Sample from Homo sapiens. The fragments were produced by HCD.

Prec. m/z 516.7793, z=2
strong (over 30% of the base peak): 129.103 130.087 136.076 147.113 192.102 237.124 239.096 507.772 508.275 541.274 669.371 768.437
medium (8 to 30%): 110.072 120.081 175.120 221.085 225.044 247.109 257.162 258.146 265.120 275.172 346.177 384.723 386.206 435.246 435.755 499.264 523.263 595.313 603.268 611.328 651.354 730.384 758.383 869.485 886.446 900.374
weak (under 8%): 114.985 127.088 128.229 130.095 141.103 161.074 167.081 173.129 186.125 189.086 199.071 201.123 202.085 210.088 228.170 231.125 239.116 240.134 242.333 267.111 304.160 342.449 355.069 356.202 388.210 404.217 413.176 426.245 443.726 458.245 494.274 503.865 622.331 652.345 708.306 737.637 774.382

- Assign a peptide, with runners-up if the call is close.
  1) YTVKHEQK (0.99)

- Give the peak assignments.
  {"imm. Y": 136.076, "y(1)-H2O": 129.103, "y(6)": 768.437, "y(4)": 541.274, "y(1)": 147.113, "y(5)": 669.371, "prec-H2O(2+)+i": 508.275, "a(2)": 237.124, "prec-H2O(2+)": 507.772, "y(1)-NH3": 130.087, "b(2)": 265.120, "b(6)": 758.383, "y(2)-NH3": 258.146, "y(6)(2+)": 384.723, "b(2)-H2O": 247.109, "y(2)": 275.172, "y(7)": 869.485, "b(7)": 886.446, "y(7)(2+)": 435.246, "b(5)-H2O": 611.328, "b(3)-H2O": 346.177, "imm. H": 110.072, "y(5)-H2O": 651.354, "y(4)-H2O": 523.263, "y(2)-H2O": 257.162, "y(3)-H2O": 386.206, "y(3)": 404.217, "b(7)(2+)": 443.726, "internal TV-CO": 173.129, "internal HE": 267.111, "y(7)-H2O(2+)": 426.245, "internal VKHE": 494.274, "y(5)-NH3": 652.345, "internal TV": 201.123, "internal HE-CO": 239.116, "internal VK": 228.170}

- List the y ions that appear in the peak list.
  y1, y2, y3, y4, y5, y6 and y7.